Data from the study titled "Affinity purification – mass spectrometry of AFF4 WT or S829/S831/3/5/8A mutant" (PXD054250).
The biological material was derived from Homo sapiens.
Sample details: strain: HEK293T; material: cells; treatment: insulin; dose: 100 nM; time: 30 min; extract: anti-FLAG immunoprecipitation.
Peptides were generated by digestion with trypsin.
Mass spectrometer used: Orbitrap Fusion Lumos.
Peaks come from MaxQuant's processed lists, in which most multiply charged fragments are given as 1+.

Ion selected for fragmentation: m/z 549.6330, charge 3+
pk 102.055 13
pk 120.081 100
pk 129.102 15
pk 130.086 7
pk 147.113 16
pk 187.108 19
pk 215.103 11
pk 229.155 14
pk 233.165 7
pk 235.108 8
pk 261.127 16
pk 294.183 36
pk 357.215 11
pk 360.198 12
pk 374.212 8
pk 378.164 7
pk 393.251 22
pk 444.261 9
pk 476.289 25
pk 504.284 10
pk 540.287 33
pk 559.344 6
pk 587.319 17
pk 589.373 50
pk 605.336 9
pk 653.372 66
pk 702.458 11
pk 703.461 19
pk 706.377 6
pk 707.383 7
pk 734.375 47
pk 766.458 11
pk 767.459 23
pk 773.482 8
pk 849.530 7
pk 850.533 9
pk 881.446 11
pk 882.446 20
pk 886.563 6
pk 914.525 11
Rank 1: KIDFTEFLLM[Oxidation]VFK (0.99)
PTMs: oxidation on M10 | Molecular formula: C80H123N15O20S | Calculated mass: 1645.8790 Da | Share of listed intensity explained: 75% | Bonds covered: 10 of 12 | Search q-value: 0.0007 | Protein match: Filaggrin (FLG, P20930) | Protein's organism: Homo sapiens | Neutral mass: 1645.877 Da | Order taken from the database: K1-D3
Peak identities: imm E at 102.06 | imm F at 120.08 | y1-H2O at 129.10 | y1-NH3 at 130.09 | y1 at 147.11 | int. LM[Oxidation] at 261.13 | y2 at 294.18 | b3 at 357.22 | int. LM[Oxidation]V at 360.20 | int. LLM[Oxidation] at 374.21 | y3 at 393.25 | a4 at 476.29 | b4 at 504.28 | y4 at 540.29 | b5-H2O at 587.32 | y5-CH4SO at 589.37 | b5 at 605.34 | y5 at 653.37 | y6-CH4SO at 702.46 | a6 at 706.38 | b6 at 734.38 | y6 at 766.46 | y7-CH4SO at 849.53 | b7 at 881.45